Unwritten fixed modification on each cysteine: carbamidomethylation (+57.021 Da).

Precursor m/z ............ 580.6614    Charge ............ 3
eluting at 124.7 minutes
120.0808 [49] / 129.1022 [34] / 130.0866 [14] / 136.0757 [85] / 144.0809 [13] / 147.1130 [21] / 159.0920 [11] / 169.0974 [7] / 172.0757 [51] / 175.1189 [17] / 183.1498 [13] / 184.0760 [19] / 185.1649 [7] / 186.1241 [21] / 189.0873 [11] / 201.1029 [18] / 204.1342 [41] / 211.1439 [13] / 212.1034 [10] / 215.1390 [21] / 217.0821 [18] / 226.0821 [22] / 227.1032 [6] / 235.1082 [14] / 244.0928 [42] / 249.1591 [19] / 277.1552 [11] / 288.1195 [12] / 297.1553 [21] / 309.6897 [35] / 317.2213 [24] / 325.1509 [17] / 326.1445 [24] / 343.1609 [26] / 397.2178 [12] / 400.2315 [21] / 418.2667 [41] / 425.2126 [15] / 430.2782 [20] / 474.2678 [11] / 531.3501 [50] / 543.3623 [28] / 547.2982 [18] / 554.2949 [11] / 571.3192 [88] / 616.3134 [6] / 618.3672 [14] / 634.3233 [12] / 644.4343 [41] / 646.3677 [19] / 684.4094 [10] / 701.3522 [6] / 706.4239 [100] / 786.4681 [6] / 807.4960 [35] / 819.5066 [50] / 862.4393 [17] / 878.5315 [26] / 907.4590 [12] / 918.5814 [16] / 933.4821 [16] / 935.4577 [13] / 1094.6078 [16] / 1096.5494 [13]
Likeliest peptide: RKDFVSEAYLITLGK
ID confidence: tentative, 50%
Close rivals: RKDFVSEAYLLTLGK [tentative, 50%]
The I/L forms fit the peaks equally well.
Measured neutral mass: 1738.962 Da
Ions assigned under the best match:
120.0808 [49] "F immonium" / 129.1022 [34] "y(1)-H2O" / 130.0866 [14] "y(1)-NH3" / 136.0757 [85] "Y immonium" / 144.0809 [13] "?" / 147.1130 [21] "y(1)" / 159.0920 [11] "?" / 169.0974 [7] "?" / 172.0757 [51] "?" / 175.1189 [17] "?" / 183.1498 [13] "?" / 184.0760 [19] "?" / 185.1649 [7] "?" / 186.1241 [21] "y(2)-H2O" / 189.0873 [11] "?" / 201.1029 [18] "?" / 204.1342 [41] "y(2)" / 211.1439 [13] "?" / 212.1034 [10] "?" / 215.1390 [21] "?" / 217.0821 [18] "?" / 226.0821 [22] "?" / 227.1032 [6] "?" / 235.1082 [14] "?" / 244.0928 [42] "?" / 249.1591 [19] "?" / 277.1552 [11] "?" / 288.1195 [12] "int SEA" / 297.1553 [21] "?" / 309.6897 [35] "?" / 317.2213 [24] "y(3)" / 325.1509 [17] "?" / 326.1445 [24] "?" / 343.1609 [26] "?" / 397.2178 [12] "?" / 400.2315 [21] "b(3)" / 418.2667 [41] "y(4)" / 425.2126 [15] "?" / 430.2782 [20] "?" / 474.2678 [11] "?" / 531.3501 [50] "y(5)" / 543.3623 [28] "?" / 547.2982 [18] "b(4)" / 554.2949 [11] "?" / 571.3192 [88] "?" / 616.3134 [6] "?" / 618.3672 [14] "?" / 634.3233 [12] "?" / 644.4343 [41] "y(6)" / 646.3677 [19] "b(5)" / 684.4094 [10] "?" / 701.3522 [6] "?" / 706.4239 [100] "?" / 786.4681 [6] "?" / 807.4960 [35] "y(7)" / 819.5066 [50] "?" / 862.4393 [17] "b(7)" / 878.5315 [26] "y(8)" / 907.4590 [12] "?" / 918.5814 [16] "?" / 933.4821 [16] "b(8)" / 935.4577 [13] "?" / 1094.6078 [16] "y(10)" / 1096.5494 [13] "b(9)"

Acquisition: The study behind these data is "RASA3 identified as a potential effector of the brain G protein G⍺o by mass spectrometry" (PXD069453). Sample origin: Mus musculus. Sample conditions: material: whole brain lysate immunoprecipitate; treatment: anti-Gαo IP, GTPγS; dose: 100 µM nucleotide; extract: gel plug in-gel tryptic digest. Proteins were digested with trypsin. Analysis was carried out on Q Exactive Plus.